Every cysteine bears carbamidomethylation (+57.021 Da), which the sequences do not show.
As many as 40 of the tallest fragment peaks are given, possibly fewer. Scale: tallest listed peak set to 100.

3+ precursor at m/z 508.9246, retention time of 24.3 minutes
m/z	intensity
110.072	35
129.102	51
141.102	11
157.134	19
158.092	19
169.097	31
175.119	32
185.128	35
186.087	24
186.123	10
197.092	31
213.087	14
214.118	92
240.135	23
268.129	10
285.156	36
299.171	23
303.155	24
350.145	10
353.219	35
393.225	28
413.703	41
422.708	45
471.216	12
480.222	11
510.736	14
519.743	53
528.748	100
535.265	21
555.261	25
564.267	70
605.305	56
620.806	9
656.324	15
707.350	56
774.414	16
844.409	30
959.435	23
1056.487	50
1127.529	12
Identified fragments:
175.12	y1 +R
535.27	y5
707.35	y7 +TA
844.41	y8 +H
422.71	y8²⁺
959.44	y9 +D
480.22	y9²⁺
1056.49	y10 +P
528.75	y10²⁺
1127.53	y11 +A
564.27	y11²⁺
620.81	y12²⁺ +L
656.32	y13²⁺ +A
214.12	b2 +VN
285.16	b3 +A
158.09	y1-NH3
413.70	y8-H2O²⁺
471.22	y9-H2O²⁺
519.74	y10-H2O²⁺
555.26	y11-H2O²⁺
197.09	b2-NH3
268.13	b3-NH3
186.12	a2
141.10	AP-CO internal
157.13	AL-CO internal
169.10	AP internal
185.13	AL internal
186.09	NA internal
213.09	PD internal
299.17	NAL internal
350.15	PDH internal
353.22	ALAP internal
110.07	immonium H
Top candidate: VNALAPDHTATAGMR
Reliability: secure
Not ruled out: none
Modified residues: none
Elemental formula: C63H105N21O21S
Error: +0.3 ppm
Bond coverage: 9 of 14
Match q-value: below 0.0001
Protein's organism: Frankia alni

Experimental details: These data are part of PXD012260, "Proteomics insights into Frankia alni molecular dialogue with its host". The sample under study is from Frankia alni ACN14a. Digestion of the proteins employed trypsin. Spectra from Q Exactive.